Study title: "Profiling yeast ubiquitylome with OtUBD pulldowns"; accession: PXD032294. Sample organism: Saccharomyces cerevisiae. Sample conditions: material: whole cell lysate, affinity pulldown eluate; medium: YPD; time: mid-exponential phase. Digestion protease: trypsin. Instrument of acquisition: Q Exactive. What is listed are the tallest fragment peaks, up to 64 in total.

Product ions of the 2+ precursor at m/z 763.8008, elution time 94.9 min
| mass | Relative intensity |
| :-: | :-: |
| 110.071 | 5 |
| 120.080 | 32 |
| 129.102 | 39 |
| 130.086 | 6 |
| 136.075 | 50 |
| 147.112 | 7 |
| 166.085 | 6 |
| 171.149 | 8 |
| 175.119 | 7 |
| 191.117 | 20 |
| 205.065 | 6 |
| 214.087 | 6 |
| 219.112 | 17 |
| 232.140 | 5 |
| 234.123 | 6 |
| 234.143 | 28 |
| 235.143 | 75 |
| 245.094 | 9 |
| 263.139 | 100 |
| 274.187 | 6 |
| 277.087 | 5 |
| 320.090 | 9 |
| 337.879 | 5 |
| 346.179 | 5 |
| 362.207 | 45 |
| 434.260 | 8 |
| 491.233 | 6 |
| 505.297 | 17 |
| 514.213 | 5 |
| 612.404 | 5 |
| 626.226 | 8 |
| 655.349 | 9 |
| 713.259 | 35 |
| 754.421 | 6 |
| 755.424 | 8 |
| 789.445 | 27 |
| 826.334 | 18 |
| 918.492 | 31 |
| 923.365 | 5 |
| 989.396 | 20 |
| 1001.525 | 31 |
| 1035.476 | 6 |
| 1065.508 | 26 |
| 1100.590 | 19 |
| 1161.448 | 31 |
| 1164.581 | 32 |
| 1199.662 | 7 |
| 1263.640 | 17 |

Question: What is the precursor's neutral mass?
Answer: The neutral mass is 1525.587 Da, from (m/z − 1.00728) × 2.

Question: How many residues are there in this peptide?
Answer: Its length is 13 residues.

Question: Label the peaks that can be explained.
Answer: Imm-F at 120.080; y1-H2O at 129.102; y1-NH3 at 130.086; Imm-Y at 136.075; y1 at 147.112; a2 at 191.117; b2 at 219.112; y2 at 234.143; int. M[Oxidation]GD at 320.090; y5 at 626.226; y6 at 713.259; y7 at 826.334; y8 at 989.396; y10 at 1161.448

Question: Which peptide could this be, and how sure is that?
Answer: AFM[Oxidation]GDYLSC[Methylthio]NESK
Confidence: 0.99
Runners-up: n/a
Probable second peptide in the scan: VYVVM[Oxidation]EGNIASLSK (2+), giving b2 at 263.139; b3 at 362.207; y4 at 434.260; y5 at 505.297; y8 at 789.445; y11 at 1164.581